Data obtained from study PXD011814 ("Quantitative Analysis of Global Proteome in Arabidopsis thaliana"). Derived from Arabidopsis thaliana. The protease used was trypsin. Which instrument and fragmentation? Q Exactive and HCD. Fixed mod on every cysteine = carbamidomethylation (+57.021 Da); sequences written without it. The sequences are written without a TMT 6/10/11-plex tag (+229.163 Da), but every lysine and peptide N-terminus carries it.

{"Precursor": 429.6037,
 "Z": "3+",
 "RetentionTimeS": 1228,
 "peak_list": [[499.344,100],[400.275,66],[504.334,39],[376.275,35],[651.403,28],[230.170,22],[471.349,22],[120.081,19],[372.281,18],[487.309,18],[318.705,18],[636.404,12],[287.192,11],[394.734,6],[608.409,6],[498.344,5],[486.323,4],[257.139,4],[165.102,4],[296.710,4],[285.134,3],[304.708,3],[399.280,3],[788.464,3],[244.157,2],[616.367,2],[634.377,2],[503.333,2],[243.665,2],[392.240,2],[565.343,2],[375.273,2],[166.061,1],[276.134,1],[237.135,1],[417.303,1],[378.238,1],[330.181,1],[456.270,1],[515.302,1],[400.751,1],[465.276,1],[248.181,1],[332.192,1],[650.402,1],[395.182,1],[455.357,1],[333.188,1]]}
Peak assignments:
ion	m/z
F immonium	120.08
whole tag	230.17
int(VH)	237.14
y2-NH3++	244.16
int(HF-CO)	257.14
int(FQ)	276.13
int(HF)	285.13
b1	287.19
b4++	318.71
a2	372.28
y1	376.28
b5++	392.24
y4++	394.73
b2	400.28
b6++	456.27
a3	471.35
y2-H2O	486.32
y2-NH3	487.31
b3	499.34
y2	504.33
a4	608.41
y3-NH3	634.38
b4	636.40
y3	651.40
y4	788.46
ID: GLVHFQK (99%)
Chemical formula: C55[13C]8H101N13[15N]2O13
Share of listed intensity explained: 91%
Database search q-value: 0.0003
Order not fixed by the main ion series: none